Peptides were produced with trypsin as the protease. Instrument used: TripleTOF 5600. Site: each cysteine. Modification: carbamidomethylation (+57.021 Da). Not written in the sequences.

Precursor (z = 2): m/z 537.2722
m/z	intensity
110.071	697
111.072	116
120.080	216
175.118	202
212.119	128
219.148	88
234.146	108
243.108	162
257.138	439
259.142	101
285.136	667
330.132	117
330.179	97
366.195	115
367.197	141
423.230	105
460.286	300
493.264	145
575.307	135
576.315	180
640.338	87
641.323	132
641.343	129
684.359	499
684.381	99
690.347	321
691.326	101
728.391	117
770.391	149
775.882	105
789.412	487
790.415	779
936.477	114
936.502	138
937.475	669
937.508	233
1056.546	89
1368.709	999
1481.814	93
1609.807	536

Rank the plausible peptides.
HFVDDIATR
Certainty: 0.99

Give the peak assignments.
110.071 imm H, 120.080 imm F, 175.118 y1, 257.138 a2, 259.142 y2-NH3, 285.136 b2, 330.132 internal VDD, 330.179 y3-NH3, 366.195 b3-H2O, 460.286 y4, 575.307 y5, 690.347 y6, 789.412 y7, 936.477 y8